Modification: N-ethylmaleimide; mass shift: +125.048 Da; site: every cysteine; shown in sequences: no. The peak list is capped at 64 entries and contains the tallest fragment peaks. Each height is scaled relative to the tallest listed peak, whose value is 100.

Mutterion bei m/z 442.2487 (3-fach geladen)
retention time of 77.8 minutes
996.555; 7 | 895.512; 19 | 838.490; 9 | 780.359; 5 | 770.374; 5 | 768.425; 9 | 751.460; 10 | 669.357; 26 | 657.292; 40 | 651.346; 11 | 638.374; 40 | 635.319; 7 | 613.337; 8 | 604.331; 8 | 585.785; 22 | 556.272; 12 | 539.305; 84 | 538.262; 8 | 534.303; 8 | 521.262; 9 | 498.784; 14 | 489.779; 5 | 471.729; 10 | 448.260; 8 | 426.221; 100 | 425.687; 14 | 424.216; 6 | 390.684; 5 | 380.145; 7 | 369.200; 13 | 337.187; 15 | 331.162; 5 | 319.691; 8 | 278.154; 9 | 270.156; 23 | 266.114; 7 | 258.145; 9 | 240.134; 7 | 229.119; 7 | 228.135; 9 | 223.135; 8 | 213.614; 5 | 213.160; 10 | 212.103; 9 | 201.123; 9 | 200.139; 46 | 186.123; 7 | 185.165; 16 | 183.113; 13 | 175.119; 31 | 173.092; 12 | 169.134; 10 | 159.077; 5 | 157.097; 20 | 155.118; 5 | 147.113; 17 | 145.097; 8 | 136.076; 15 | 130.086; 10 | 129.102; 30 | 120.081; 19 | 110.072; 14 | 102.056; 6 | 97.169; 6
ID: VGTATGSIVLGGHR
Probability correct: 99%
Monoisotopic mass: 1323.7259 Da | Matched intensity: 64% | Protein match: Uncharacterized protein, isoform A (Dmel\CG8034, Q9VWJ1) | Organism: Drosophila melanogaster | Neutral mass: 1323.724 Da | Order not fixed by the main ion series: G12-H13
Peak labels:
H immonium: 110.072
a2: 129.102
internal TA-CO: 145.097
b2: 157.097
internal GT: 159.077
internal TA: 173.092
y1: 175.119
internal SI-H2O: 183.113
internal IV-CO: 185.165
internal SI: 201.123
internal IV: 213.160
y4++: 213.614
internal LGG: 228.135
b3-H2O: 240.134
b3: 258.145
y5++: 270.156
y6++: 319.691
internal GTAT: 331.162
y3: 369.200
y4: 426.221
y9++: 448.260
y10-H2O++: 489.779
y10++: 498.784
y11++: 534.303
y5: 539.305
b7-H2O: 556.272
y13-H2O++: 604.331
y13++: 613.337
y6: 638.374
b8-H2O: 669.357
y7: 751.460
b9-H2O: 768.425
y8: 838.490
y9: 895.512
y10: 996.555

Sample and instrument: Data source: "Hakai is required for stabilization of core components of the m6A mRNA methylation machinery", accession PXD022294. Origin (species): Drosophila melanogaster. Sample details: strain: S2R+; material: cells; genotype: control knockdown (lacZ dsRNA). Protease: trypsin. Run on Q Exactive Plus, fragmented with HCD.